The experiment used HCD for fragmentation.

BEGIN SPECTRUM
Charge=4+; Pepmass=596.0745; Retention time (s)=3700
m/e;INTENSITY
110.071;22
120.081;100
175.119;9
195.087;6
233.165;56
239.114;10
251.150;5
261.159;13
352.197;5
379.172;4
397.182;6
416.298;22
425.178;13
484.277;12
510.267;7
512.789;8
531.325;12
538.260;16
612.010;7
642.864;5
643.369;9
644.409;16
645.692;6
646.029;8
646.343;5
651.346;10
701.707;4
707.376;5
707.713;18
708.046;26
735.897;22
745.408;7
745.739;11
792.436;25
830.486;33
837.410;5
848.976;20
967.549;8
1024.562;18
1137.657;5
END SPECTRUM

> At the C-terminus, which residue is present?
R = arginine.

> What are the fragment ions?
Imm-H 110.071
Imm-F 120.081
y1 175.119
int(GH) 195.087
a2 233.165
int(TH) 239.114
int(HL) 251.150
b2 261.159
int(THL) 352.197
y3 416.298
int(ADTH) 425.178
y7^2+ 484.277
y8^2+ 512.789
y4 531.325
y15^3+ 612.010
y10^2+ 642.864
y5 644.409
y16^3+ 645.692
y16^3+ isotope 646.029
y18^3+ 707.713
y18^3+ isotope 708.046
y12^2+ 735.897
y19^3+ 745.408
y19^3+ isotope 745.739
y13^2+ 792.436
y6 830.486
y14^2+ 848.976
y7 967.549
y8 1024.562
y9 1137.657

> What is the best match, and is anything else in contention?
FLADTHLLGEFLGHWLDKLR
Assignment confidence: near certain, 99%
Next best: none

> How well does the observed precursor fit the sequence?
The calculated value is m/z 596.0746, and the resulting error is -0.1 ppm.

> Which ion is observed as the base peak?
The peak at m/z 120.081 comes from Imm-F, that is, the immonium ion of phenylalanine.

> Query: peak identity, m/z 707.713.
The signal at m/z 707.713 corresponds to y18^3+, namely the last 18 residues (ADTHLLGEFLGHWLDKLR), charge 3+.

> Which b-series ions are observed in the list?
b2.